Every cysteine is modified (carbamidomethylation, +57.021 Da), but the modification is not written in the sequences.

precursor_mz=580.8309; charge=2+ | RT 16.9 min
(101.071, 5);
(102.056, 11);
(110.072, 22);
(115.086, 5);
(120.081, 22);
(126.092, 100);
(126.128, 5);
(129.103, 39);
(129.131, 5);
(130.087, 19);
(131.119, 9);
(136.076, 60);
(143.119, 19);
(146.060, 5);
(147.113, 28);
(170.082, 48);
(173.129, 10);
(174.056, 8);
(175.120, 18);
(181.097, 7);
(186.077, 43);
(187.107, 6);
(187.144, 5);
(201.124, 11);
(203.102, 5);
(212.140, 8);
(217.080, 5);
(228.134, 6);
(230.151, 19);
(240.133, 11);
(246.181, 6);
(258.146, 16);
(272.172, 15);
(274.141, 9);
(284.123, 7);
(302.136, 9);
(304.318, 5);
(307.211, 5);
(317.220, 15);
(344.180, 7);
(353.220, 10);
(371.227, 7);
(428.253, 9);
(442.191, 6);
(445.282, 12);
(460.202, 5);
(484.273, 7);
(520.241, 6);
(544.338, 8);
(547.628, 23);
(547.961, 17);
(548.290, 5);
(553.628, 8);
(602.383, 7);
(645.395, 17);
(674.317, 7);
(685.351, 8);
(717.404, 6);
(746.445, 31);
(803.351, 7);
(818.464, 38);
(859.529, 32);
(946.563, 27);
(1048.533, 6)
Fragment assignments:
mz,ion
147.113,y1+ +K
317.220,y3+ +GL
445.282,y4+ +Q
645.395,y6+ +TV
746.445,y7+ +T
859.529,y8+ +L
946.563,y9+ +S
302.136,b2+ +K[+86.0004]S
129.103,y1-H2O+
130.087,y1-NH3+
428.253,y4-NH3+
284.123,b2-H2O+
187.107,a1+
274.141,a2+
101.071,imm Q
Putative peptide: K[+86.0004]SLTTVQGLK (0.99)
Modified residues: malonylation on K1
Calculated mass: 1159.6449 Da
Share of listed intensity explained: 28%
Neutral mass: 1159.647 Da

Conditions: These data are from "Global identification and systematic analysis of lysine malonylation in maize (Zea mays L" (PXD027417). Organism(s): Zea mays. Conditions of this sample: strain: Qingnong-11; material: young leaves; time: four-leaf stage; setting: greenhouse, 25 °C; extract: anti-malonyllysine antibody enrichment of tryptic peptides. Peptides were produced with trypsin as the protease. The fragmentation method was HCD, and the measurements were made on Q Exactive Plus.